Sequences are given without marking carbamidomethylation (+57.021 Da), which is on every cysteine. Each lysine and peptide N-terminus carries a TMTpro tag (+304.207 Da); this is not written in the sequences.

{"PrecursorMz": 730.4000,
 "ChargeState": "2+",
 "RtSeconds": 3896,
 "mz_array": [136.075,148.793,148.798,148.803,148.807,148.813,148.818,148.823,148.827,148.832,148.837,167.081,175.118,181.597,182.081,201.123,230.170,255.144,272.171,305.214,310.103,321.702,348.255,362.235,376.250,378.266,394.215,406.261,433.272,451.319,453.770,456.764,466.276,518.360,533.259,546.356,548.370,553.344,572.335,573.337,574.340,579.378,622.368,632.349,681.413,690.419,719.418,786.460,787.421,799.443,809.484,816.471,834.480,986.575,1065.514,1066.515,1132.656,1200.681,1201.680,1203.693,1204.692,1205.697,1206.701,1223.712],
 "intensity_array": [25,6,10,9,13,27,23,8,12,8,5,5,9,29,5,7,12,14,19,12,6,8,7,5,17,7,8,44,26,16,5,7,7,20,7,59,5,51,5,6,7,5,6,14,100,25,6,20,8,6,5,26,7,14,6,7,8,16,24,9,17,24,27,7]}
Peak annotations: 175.118 = y1; 272.171 = y2; 553.344 = y5; 376.250 = b1; 433.272 = b2; 546.356 = b3; 255.144 = y2-NH3; 622.368 = y6-H3PO4; 719.418 = y7-H3PO4; 816.471 = y8-H3PO4; 986.575 = y10-H3PO4; 809.484 = b6-H3PO4; 348.255 = a1; 518.360 = a3; 681.413 = prec-H3PO4++; 305.214 = intact tag
Putative IDs:
- AGLPPS[+79.9663]PALPR | 99%
Elemental formula: C57[13C]7H108N15[15N]2O19P | Calculated monoisotopic mass: 1458.7921 Da | Precursor error: -4.5 ppm | Share of listed intensity explained: 40% | Bonds covered: 6 of 10 | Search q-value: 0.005 | Source protein: Synaptopodin (Synpo, Q8CC35) | Protein's organism: Mus musculus | Neutral mass: 1458.785 Da | Order taken from the database: P4-S6, P7-L9

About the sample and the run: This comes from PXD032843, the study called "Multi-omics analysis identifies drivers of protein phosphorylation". Sample: Mus musculus. Proteolysis was carried out with trypsin. Tandem mass spectra were obtained by HCD.